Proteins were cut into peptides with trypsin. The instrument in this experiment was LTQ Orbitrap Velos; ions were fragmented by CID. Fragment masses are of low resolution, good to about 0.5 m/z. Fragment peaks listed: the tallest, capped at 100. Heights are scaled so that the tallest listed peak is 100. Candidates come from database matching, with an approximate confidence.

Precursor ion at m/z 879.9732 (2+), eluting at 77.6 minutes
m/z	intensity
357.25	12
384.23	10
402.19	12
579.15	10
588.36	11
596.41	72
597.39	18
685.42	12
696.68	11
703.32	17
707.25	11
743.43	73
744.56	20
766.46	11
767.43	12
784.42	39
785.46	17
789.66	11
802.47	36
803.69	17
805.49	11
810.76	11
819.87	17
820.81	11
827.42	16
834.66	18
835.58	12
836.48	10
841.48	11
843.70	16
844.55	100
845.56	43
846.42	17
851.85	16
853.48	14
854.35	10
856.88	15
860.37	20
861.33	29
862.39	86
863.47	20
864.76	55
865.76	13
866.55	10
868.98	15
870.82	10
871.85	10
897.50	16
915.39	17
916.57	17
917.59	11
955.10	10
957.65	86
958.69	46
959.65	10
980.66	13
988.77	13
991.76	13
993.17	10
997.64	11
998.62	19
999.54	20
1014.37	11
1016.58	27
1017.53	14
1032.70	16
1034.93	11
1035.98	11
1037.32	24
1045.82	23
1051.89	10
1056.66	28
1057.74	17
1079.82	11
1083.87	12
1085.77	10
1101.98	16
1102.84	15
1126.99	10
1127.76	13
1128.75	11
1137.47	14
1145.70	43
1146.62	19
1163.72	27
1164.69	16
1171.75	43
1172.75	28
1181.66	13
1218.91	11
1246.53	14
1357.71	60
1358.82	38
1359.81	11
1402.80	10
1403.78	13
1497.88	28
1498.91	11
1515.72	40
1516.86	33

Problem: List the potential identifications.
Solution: TGSGVWDVLTFPAAIPK (prob. 99%)

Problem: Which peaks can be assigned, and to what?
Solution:
* 357.25 = y3
* 596.41 = y6
* 743.43 = y7
* 844.55 = y8
* 957.65 = y9
* 1056.66 = y10
* 1171.75 = y11
* 1357.71 = y12
* 402.19 = b5
* 588.36 = b6
* 703.32 = b7
* 802.47 = b8
* 1016.58 = b10
* 1163.72 = b11
* 1402.80 = b14
* 1515.72 = b15
* 384.23 = b5-H2O
* 685.42 = b7-H2O
* 784.42 = b8-H2O
* 897.50 = b9-H2O
* 998.62 = b10-H2O
* 1145.70 = b11-H2O
* 1497.88 = b15-H2O
* 597.39 = y6 iso1
* 744.56 = y7 iso1
* 785.46 = b8-H2O iso1
* 845.56 = y8 iso1
* 958.69 = y9 iso1
* 1017.53 = b10 iso1
* 1057.74 = y10 iso1
* 1146.62 = b11-H2O iso1
* 1164.69 = b11 iso1
* 1172.75 = y11 iso1
* 1358.82 = y12 iso1
* 1498.91 = b15-H2O iso1
* 1516.86 = b15 iso1

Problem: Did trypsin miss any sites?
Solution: Missed sites: 0.

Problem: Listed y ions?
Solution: y3, y6, y7, y8, y9, y10, y11 and y12.